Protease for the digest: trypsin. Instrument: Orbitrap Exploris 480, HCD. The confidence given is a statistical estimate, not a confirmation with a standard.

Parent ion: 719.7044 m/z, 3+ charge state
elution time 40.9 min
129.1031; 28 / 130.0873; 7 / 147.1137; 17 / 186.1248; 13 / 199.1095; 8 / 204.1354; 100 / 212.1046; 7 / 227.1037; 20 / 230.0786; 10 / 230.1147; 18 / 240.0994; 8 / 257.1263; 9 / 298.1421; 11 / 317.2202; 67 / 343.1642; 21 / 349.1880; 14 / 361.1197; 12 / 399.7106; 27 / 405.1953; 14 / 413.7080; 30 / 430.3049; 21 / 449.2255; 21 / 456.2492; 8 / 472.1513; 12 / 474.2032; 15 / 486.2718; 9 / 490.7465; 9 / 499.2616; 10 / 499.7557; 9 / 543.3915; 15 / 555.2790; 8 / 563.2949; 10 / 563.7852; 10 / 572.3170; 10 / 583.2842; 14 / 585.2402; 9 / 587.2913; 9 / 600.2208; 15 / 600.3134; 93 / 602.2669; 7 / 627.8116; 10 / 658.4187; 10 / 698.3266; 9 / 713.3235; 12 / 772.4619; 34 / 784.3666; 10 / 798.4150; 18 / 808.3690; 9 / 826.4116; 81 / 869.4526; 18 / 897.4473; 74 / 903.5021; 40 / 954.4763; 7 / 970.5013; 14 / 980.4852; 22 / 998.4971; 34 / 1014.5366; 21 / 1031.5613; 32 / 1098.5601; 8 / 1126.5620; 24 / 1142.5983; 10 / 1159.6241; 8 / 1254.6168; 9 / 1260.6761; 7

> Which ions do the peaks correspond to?
147.1137 y1
204.1354 y2
317.2202 y3
430.3049 y4
543.3915 y5
658.4187 y6
772.4619 y7
903.5021 y8
1031.5613 y9
1159.6241 y10
1260.6761 y11
186.1248 b3++
486.2718 b4
600.3134 b5
349.1880 b6++
826.4116 b7
413.7080 b7++
897.4473 b8
449.2255 b8++
998.4971 b9
499.7557 b9++
1126.5620 b10
563.7852 b10++
1254.6168 b11
627.8116 b11++
129.1031 y1-H2O
130.0873 y1-NH3
1014.5366 y9-NH3
1142.5983 y10-NH3
583.2842 b5-NH3
405.1953 b7-NH3++
980.4852 b9-H2O
490.7465 b9-H2O++
572.3170 a5
798.4150 a7
869.4526 a8
970.5013 a9
1098.5601 a10
199.1095 internal-PE-CO
212.1046 internal-NP
227.1037 internal-PE
230.0786 internal-DN
230.1147 internal-TQ
257.1263 internal-QQ
298.1421 internal-PEA
343.1642 internal-NDL
361.1197 internal-MND
456.2492 internal-NDLI
474.2032 internal-MNDL

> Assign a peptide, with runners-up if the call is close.
LTRDNPEATQQMNDLIIGK, 0.99

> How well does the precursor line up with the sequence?
Calc. m/z 719.7038, error +0.8 ppm.

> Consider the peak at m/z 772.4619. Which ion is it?
The ion at m/z 772.4619 is y7, corresponding to the last 7 residues (NDLIIGK), charge 1+.

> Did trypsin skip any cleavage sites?
1, C-terminal to R3.